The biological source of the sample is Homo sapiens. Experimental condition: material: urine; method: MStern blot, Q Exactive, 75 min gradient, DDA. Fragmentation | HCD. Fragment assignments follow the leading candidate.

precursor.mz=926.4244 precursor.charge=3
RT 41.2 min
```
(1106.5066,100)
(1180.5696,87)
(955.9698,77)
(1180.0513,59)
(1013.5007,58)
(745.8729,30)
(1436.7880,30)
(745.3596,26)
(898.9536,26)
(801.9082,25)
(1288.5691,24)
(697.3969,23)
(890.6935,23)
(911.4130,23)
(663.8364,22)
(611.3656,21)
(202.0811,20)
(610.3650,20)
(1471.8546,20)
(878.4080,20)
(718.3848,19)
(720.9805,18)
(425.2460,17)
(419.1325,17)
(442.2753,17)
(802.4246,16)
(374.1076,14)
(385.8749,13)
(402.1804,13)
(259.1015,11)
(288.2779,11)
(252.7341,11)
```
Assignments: b_3 at 202.0811, b_4 at 259.1015, b_5 at 419.1325, y_4-NH3 at 425.2460, y_4 at 442.2753, y_6 at 610.3650, y_12++ at 663.8364, y_7 at 697.3969, y_13++ at 745.3596, y_14++ at 801.9082, y_16++ at 898.9536, y_17++ at 955.9698, y_18++ at 1013.5007, y_19++ at 1106.5066, y_20++ at 1180.0513, y_22++ at 1288.5691
Candidate peptides:
  GSGGC[+57.0215]FWDNGHLYREDQTSPAPGLR | 0.99
Modified residues: carbamidomethylation on C5
Elemental formula: C119H173N37O39S
Error: +3.7 ppm
Bonds covered: 13 of 24
Protein match: Phosphoinositide-3-kinase-interacting protein 1 (PIK3IP1, Q96FE7)
Residues whose order the peaks leave open: G1-G3, G10-H11, R14-T18, P20-A21, P22-R25